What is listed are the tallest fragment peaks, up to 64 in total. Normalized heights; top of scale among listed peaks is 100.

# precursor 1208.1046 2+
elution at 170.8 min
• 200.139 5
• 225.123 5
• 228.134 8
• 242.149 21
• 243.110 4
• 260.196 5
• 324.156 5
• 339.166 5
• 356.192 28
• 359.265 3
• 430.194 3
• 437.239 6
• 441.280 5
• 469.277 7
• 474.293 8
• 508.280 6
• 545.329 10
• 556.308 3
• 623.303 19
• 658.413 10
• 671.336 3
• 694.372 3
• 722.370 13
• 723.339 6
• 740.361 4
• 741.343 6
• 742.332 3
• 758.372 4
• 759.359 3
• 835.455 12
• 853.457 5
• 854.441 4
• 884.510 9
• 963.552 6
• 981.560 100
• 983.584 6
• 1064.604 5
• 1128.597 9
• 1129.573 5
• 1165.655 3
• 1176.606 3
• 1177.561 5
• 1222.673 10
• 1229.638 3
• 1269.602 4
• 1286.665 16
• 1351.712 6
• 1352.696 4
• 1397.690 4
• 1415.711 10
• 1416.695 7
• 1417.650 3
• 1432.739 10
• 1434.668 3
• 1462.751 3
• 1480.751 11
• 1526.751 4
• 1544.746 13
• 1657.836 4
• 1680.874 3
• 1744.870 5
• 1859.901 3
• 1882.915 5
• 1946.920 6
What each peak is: 200.139 is int NL-CO, 225.123 is b2-NH3, 228.134 is int NL, 242.149 is b2, 243.110 is int QN, 260.196 is y2, 324.156 is int PPE, 339.166 is b3-NH3, 356.192 is b3, 359.265 is y3, 430.194 is int NLSD, 437.239 is int PPEL, 441.280 is a4, 469.277 is b4, 474.293 is y4, 508.280 is int PPELA, 545.329 is y5, 556.308 is b5, 623.303 is int PPELAD, 658.413 is y6, 671.336 is b6, 740.361 is b7-H2O, 741.343 is b7-NH3, 758.372 is b7, 884.510 is y8, 963.552 is y9-H2O, 981.560 is y9, 1064.604 is y10-CH4SO, 1128.597 is y10, 1222.673 is y12-CH4SO, 1229.638 is y11, 1269.602 is b12-H2O, 1286.665 is y12, 1351.712 is y13-CH4SO, 1397.690 is y13-H2O, 1415.711 is y13, 1480.751 is y14-CH4SO, 1526.751 is y14-H2O, 1544.746 is y14, 1657.836 is y15, 1680.874 is y16-CH4SO, 1744.870 is y16, 1859.901 is y17, 1946.920 is y18
Best candidate: LQNLSDSIEEGTM[+15.9949]PPELADVIK
Confidence: very strong
Next best: n/a
Elemental formula: C103H171N25O39S; Precursor mass error: +2.5 ppm; Bond coverage: 18 of 21; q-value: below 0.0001; Protein's organism: Danio rerio; Observed mass: 2414.195 Da; Residues the ladder does not order: L1-Q2, P15-E16, I21-K22

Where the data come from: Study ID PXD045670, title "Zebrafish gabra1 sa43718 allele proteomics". The sample was sourced from Danio rerio. Sample conditions: material: whole brain homogenate. Protein digestion was performed with trypsin. For these measurements the instrument was Q Exactive.